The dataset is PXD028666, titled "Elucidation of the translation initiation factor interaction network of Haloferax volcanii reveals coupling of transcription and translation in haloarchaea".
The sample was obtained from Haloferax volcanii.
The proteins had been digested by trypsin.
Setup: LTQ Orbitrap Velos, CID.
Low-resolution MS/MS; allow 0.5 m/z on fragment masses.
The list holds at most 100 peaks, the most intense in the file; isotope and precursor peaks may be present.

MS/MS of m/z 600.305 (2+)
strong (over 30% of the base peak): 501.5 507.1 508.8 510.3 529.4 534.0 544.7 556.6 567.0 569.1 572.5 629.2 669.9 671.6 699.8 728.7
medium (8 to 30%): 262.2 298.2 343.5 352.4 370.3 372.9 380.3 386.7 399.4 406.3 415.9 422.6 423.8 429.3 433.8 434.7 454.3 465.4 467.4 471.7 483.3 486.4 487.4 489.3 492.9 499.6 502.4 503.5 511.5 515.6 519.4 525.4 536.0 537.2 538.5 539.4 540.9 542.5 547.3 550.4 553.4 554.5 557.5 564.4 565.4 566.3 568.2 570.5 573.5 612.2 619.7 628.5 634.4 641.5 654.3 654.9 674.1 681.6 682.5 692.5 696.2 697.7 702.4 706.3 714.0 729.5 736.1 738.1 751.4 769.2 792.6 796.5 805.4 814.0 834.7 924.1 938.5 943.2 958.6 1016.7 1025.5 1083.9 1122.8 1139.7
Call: VAADDGVAPQTR
Probability correct: 0.99
PTMs: none
Theoretical neutral mass: 1198.5942 Da
Bonds covered: 6 of 11
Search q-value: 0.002
Termini: one end was not made by the enzyme
Assigned peaks:
mz,ion
501.5,y4+
572.5,y5+
671.6,y6+
728.7,y7+
958.6,y9+
529.4,b6+
628.5,b7+
796.5,b9+
454.3,b5-H2O+
502.4,y4+ isotope
573.5,y5+ isotope
729.5,y7+ isotope